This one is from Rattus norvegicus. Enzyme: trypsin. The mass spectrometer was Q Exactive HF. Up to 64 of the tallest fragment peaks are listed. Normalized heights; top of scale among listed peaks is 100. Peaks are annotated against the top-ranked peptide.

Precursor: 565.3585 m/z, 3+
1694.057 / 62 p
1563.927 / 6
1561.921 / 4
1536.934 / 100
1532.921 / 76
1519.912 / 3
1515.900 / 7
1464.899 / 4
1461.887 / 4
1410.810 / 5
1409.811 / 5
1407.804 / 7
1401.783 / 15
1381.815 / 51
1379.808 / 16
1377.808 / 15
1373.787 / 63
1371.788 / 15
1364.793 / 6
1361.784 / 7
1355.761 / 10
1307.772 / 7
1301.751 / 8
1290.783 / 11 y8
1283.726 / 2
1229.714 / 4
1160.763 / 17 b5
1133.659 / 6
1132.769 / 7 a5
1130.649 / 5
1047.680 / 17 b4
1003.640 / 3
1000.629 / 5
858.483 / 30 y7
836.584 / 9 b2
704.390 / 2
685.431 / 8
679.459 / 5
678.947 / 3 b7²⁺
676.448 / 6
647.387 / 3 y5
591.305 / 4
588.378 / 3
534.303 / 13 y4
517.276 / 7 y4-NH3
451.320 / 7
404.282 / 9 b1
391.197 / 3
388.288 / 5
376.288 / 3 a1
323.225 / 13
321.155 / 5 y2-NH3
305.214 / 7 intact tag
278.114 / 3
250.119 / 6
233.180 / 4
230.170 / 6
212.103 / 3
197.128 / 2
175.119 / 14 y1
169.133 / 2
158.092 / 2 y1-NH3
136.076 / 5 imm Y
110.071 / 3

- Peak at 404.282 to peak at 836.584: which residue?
  The spacing comes out at 432.302. That corresponds to lysine (K) with a TMTpro tag, residue mass 432.302.

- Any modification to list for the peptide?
  Yes, list a TMTpro tag on the N-terminus and a TMTpro tag on K2.

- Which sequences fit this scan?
  (tmtpro)-VK(tmtpro)PNIPVYR [99%]